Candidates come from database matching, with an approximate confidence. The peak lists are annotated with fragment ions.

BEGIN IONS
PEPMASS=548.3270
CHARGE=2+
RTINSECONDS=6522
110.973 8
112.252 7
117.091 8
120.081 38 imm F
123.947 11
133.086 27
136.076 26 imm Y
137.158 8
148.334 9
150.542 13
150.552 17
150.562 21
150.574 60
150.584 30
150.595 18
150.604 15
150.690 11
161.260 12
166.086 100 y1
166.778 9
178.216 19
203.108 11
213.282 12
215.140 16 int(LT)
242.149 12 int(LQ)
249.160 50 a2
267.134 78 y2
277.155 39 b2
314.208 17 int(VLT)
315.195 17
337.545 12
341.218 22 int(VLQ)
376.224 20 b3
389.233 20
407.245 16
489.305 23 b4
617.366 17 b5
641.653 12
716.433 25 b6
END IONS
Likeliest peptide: LYVLQVLTF (99%)
Modifications: none | Molecular formula: C55H86N10O13 | Precursor error: +1.7 ppm | Intensity explained: 55% | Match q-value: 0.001 | Neutral mass: 1094.639 Da

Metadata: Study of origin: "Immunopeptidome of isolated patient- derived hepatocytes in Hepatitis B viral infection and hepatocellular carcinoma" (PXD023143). organism=Homo sapiens. Sample details: extract: HLA-I bound peptides (immunoprecipitation). These are peptides measured without any protease digest. Precursors were fragmented using HCD; instrument: Orbitrap Fusion Lumos.